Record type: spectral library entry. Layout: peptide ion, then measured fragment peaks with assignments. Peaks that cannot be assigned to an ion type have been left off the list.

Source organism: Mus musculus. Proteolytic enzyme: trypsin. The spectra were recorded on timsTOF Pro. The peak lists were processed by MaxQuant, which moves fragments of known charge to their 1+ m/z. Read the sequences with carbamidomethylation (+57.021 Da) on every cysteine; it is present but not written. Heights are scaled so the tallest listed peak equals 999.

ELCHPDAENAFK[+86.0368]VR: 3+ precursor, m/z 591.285
385.152 30 b3-H2O
403.168 30 b3
412.176 35 b7^2
488.316 526 y3
635.387 999 y4
706.425 378 y5
734.299 97 b6-H2O
749.834 35 b12^2
803.435 80 y6-NH3
805.331 302 b7-H2O
820.466 89 y6
823.343 43 b7
934.367 250 b8-H2O
952.384 106 b8
1048.407 144 b9-H2O
1066.432 44 b9
1109.464 81 a10
1119.452 106 b10-H2O
1137.459 258 b10
1512.688 49 y12-NH3
1529.718 184 y12
Estimated probability: 90%